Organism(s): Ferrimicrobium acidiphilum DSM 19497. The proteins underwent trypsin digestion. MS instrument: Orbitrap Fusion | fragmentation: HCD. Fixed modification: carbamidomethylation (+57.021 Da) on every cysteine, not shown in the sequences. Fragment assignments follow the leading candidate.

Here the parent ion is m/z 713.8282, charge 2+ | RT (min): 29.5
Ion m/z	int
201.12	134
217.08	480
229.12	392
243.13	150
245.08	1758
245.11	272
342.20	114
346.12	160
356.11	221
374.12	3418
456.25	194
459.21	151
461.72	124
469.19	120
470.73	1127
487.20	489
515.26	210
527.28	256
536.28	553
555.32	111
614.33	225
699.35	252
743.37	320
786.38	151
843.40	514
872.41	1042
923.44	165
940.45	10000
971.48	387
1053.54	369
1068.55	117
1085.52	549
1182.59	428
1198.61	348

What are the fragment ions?
536.28 is y_4+, 699.35 is y_5+, 786.38 is y_6+, 843.40 is y_7+, 940.45 is y_8+, 470.73 is y_8++, 1053.54 is y_9+, 527.28 is y_9++, 1182.59 is y_10+, 245.08 is b_2+, 374.12 is b_3+, 487.20 is b_4+, 461.72 is y_8-H2O++, 356.11 is b_3-H2O+, 469.19 is b_4-H2O+, 217.08 is a_2+, 346.12 is a_3+, 459.21 is a_4+, 243.13 is internal-EL

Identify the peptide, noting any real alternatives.
DEELPGSYPYTR
Match confidence: 0.99